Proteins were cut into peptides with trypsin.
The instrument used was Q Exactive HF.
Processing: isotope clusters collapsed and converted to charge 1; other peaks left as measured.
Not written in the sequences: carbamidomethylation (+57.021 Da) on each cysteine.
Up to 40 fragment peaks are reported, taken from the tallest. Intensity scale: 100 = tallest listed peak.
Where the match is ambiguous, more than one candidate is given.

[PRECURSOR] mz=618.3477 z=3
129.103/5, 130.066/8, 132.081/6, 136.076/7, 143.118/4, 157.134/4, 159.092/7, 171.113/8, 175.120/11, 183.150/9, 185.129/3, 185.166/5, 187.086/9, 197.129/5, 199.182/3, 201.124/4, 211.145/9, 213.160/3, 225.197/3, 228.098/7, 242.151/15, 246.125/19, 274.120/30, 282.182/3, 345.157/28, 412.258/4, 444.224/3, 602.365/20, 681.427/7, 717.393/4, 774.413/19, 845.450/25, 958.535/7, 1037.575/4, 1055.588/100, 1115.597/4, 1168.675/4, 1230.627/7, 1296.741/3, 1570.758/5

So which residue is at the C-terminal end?
That is arginine (R).

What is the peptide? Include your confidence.
  SWAVLGALPLAGN(deam)GKLER	99%

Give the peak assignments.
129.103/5 none, 130.066/8 none, 132.081/6 none, 136.076/7 none, 143.118/4 internal AV-CO, 157.134/4 internal AL-CO, 159.092/7 Imm-W, 171.113/8 internal AV, 175.120/11 y1, 183.150/9 internal LP-CO, 185.129/3 internal AL, 185.166/5 internal VL-CO, 187.086/9 none, 197.129/5 none, 199.182/3 none, 201.124/4 none, 211.145/9 internal LP, 213.160/3 internal VL, 225.197/3 none, 228.098/7 none, 242.151/15 internal LGA, 246.125/19 a2, 274.120/30 b2, 282.182/3 internal ALP, 345.157/28 b3, 412.258/4 none, 444.224/3 b4, 602.365/20 y5, 681.427/7 none, 717.393/4 y6, 774.413/19 y7, 845.450/25 y8, 958.535/7 y9, 1037.575/4 y10-H2O, 1055.588/100 y10, 1115.597/4 none, 1168.675/4 y11, 1230.627/7 none, 1296.741/3 y13, 1570.758/5 none

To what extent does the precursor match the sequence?
The calculated m/z is 618.3475, so the error is +0.3 ppm.

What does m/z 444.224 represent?
The m/z 444.224 peak is b4, meaning the first 4 residues (SWAV), charge 1+.

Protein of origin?
Linear gramicidin synthase subunit B (lgrB1, A0ABY3YSQ8), residues 1942 to 1959.

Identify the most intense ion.
The ion y10 gives the peak at m/z 1055.588; it corresponds to the last 10 residues (PLAGNGKLER), charge 1+.